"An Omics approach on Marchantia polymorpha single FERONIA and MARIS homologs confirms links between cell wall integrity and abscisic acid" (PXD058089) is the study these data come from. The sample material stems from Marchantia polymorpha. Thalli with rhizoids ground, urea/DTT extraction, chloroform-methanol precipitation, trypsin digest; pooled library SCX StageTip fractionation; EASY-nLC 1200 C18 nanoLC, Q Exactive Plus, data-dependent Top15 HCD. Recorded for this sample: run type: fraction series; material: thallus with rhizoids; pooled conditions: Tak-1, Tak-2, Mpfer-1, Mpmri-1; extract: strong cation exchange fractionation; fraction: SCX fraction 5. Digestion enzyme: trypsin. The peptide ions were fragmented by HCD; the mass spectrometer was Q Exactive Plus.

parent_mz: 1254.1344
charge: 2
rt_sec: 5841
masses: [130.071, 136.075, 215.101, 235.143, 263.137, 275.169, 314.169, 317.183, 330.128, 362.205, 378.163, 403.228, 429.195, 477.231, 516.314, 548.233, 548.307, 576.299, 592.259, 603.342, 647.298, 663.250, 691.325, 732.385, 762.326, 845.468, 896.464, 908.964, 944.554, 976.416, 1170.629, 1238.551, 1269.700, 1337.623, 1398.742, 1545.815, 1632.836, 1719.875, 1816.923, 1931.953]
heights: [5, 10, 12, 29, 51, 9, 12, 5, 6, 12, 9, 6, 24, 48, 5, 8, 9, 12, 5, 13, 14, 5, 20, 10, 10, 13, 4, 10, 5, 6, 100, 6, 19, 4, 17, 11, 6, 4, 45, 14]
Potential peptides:
* YVVDVDPSSFEVPEVLESLQGAK [99%]
Modified residues: none | Chemical formula: C113H175N25O39 | Monoisotopic mass: 2506.2479 Da | Cleavages seen: 17 of 22 | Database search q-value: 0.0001 | Measured neutral mass: 2506.254 Da | Residues whose order the peaks leave open: Y1-V2, P13-V15, G21-K23
Peak labels: 136.08 = imm(Y), 215.10 = internal-VD, 235.14 = a2, 263.14 = b2, 275.17 = y3, 314.17 = internal-VVD, 330.13 = internal-DVD, 362.21 = b3, 403.23 = y4, 429.20 = internal-VDVD, 477.23 = b4, 516.31 = y5, 548.23 = internal-PSSFE, 548.31 = a5, 576.30 = b5, 603.34 = y6, 647.30 = internal-PSSFEV, 691.33 = b6, 732.39 = y7, 845.47 = y8, 908.96 = y17²⁺, 1170.63 = y11, 1238.55 = b11, 1269.70 = y12, 1337.62 = b12, 1398.74 = y13, 1545.82 = y14, 1632.84 = y15, 1719.88 = y16, 1816.92 = y17, 1931.95 = y18